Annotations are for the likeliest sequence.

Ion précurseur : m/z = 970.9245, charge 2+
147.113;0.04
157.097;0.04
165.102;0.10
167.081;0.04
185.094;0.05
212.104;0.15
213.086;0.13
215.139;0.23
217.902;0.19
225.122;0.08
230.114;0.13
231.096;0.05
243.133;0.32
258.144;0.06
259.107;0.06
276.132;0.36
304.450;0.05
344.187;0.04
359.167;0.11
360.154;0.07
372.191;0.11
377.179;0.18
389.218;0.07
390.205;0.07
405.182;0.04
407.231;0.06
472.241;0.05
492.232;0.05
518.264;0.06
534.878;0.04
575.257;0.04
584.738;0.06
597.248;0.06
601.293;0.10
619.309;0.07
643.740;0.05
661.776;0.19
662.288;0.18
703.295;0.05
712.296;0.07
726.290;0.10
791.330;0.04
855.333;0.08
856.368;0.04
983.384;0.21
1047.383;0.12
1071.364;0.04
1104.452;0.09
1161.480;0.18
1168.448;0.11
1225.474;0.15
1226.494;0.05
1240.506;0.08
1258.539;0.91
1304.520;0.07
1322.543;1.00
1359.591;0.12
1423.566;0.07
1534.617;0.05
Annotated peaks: y_1 +K 147.11 | y_4 +TDE 492.23 | y_6 +SM(ox) 726.29 | y_7 +E 855.33 | y_10 +PSE 1168.45 | y_10²⁺ 584.74 | y_11 +G 1225.47 | y_12 +P 1322.54 | y_12²⁺ 661.78 | y_13 +T 1423.57 | y_13²⁺ 712.30 | b_2 +EL 243.13 | b_3 +F 390.21 | b_4 +Q 518.26 | b_5 +T 619.31 | y_2-H2O 258.14 | y_12-CH4SO 1258.54 | y_12-H2O 1304.52 | y_13-CH4SO 1359.59 | y_13-H2O²⁺ 703.30 | y_14-NH3 1534.62 | b_2-H2O 225.12 | b_3-H2O 372.19 | b_5-H2O 601.29 | a_2 215.14 | int(PS-CO) 157.10 | int(PS-H2O) 167.08 | int(PS) 185.09 | int(QT-H2O) 212.10 | int(QT) 230.11 | int(FQ) 276.13 | int(FQT) 377.18 | int(LFQ) 389.22 | int(PGPSEE) 597.25
Interpretation: ELFQTPGPSEESM(ox)TDEK
Match probability: 0.99
PTMs: oxidation on M13
Monoisotopic mass: 1939.8357 Da
Precursor mass error: -0.6 ppm
Explained intensity: 72%
Bonds covered: 10 of 16
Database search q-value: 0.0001
Protein: Proliferation marker protein Ki-67 (MKI67, P46013)
Location: 1107-1123

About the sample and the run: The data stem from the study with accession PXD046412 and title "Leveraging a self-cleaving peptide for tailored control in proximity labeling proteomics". The origin of the sample is Homo sapiens. The study tests a T2A self-cleaving peptide and a non-cleavable mutant as matched controls for TurboID proximity labeling, so that the protein of interest is present in both experimental and control setups. It is applied to find interactors of the glucocorticoid receptor and the SARS-CoV-2 nucleocapsid and NSP7 proteins in doxycycline-inducible human cells. Conditions of this sample: material: cells; extract: streptavidin pull-down of biotinylated proteins. The digest was prepared with trypsin. Instrument for these spectra: Q Exactive HF. Note that fragments of known charge are reported as if singly charged.